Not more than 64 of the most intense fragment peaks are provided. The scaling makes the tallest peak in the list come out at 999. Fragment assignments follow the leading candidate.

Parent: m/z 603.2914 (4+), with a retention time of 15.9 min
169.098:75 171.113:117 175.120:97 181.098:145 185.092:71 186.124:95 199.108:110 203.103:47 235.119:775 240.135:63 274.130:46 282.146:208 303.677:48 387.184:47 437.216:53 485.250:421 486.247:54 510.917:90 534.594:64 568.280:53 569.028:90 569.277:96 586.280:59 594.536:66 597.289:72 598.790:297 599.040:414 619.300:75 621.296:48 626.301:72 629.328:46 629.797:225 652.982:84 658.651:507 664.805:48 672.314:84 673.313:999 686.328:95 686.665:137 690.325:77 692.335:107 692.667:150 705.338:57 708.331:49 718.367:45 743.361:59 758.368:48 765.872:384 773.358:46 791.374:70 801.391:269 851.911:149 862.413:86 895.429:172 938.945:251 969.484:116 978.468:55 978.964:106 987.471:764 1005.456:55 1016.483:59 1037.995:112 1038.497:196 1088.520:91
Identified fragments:
  175.120 y1
  303.677 y4 2+
  969.484 y7
  485.250 y7 2+
  586.280 y9 2+
  629.797 y10 2+
  673.313 y11 2+
  765.872 y12 2+
  510.917 y12 3+
  801.391 y13 2+
  534.594 y13 3+
  851.911 y14 2+
  568.280 y14 3+
  895.429 y15 2+
  597.289 y15 3+
  938.945 y16 2+
  626.301 y16 3+
  987.471 y17 2+
  658.651 y17 3+
  1037.995 y18 2+
  692.335 y18 3+
  1088.520 y19 2+
  758.368 y20 3+
  569.028 y20 4+
  235.119 b2
  437.216 b4
  621.296 b6
  708.331 b7
  718.367 y5-NH3
  664.805 y11-NH3 2+
  978.468 y17-H2O 2+
  978.964 y17-NH3 2+
  690.325 b7-H2O
  791.374 b8-H2O
  862.413 b9-H2O
  598.790 parent-H2O 4+
  599.040 parent-NH3 4+
  171.113 internal PT-CO
  181.098 internal PT-H2O
  185.092 internal PS
  199.108 internal PT
  203.103 internal TT
  629.328 internal PSSTAK(cam)
  569.277 y20 4+ isotope
  692.667 y18 3+ isotope
  1038.497 y18 2+ isotope
Assignment: HPTTPSSTAK(cam)SSSDSFEQFRR
How sure: 90%
Modifications: carbamidomethylation on K10
Calculated mass: 2409.1309 Da
Precursor error: +2.3 ppm
Bond coverage: 15 of 20
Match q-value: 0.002
Protein match: Bromodomain-containing protein 4 (BRD4, O60885)
Residues: 1209-1229
Protein's organism: Homo sapiens
Stretches of unproven order: S13-D14, S15-E17, Q18-R20

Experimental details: Sample organism: Homo sapiens. The sample: strain: HEK293T; material: Myc-BRD4 immunoprecipitate gel band; genotype: overexpression of Myc-BRD4. The peptides come from proteins digested with trypsin. Mass spectrometer Orbitrap Fusion Lumos, fragmentation HCD.